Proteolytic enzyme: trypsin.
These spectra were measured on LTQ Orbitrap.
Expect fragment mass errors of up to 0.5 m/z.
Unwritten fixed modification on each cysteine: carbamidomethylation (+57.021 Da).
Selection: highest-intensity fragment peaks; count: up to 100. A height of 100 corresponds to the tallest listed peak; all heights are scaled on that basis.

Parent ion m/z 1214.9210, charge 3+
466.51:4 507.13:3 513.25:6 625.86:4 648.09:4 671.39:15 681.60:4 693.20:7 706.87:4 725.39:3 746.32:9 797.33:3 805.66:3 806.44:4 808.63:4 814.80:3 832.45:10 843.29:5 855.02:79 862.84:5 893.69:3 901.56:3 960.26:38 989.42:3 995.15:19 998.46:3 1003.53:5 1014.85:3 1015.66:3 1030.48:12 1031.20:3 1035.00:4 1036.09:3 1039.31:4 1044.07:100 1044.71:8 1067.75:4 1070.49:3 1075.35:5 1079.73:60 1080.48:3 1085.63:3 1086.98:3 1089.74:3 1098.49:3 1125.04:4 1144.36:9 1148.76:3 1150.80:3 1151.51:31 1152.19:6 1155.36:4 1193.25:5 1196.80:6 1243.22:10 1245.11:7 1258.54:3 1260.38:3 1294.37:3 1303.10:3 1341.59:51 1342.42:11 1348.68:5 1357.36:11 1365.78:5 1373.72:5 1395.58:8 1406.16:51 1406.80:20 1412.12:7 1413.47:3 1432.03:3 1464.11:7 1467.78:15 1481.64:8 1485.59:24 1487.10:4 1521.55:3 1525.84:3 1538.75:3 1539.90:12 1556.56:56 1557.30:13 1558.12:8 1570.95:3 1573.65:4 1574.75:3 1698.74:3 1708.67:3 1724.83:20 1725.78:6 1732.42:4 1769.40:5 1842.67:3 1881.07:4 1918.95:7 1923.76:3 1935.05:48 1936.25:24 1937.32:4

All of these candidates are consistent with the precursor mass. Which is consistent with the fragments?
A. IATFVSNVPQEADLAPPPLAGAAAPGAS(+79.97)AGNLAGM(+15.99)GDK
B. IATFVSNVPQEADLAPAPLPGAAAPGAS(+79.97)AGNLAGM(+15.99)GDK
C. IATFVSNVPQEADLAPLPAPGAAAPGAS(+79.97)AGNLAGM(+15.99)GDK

Best fit: B
A count of matched b and y ions gives 15 for A, 21 for B and 18 for C.

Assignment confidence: fairly confident, 95%
Labelled peaks: y14 2+ (671.39); b8 (832.45); y19 2+ (855.02); y21 2+ (960.26); y23-H3PO4 2+ or y22 2+ (995.15); y24-H3PO4 2+ (1030.48); y23 2+ (1044.07); y24 2+ (1079.73); y11-H2O (1098.49); y26-H3PO4 2+ (1144.36); b24 2+ (1151.51); y14 (1341.59); y14 isotope (1342.42); y30-H3PO4 2+ or y29 2+ (1357.36); y15-NH3 (1395.58); y30 2+ (1406.16); b14-H2O (1467.78); b14 (1485.59); b15-H2O (1538.75); b15-NH3 or b34-H3PO4 2+ (1539.90); y33 2+ or b15 (1556.56); y19 (1708.67); b17 (1724.83); b17 isotope (1725.78); y21 (1918.95); b19 (1935.05)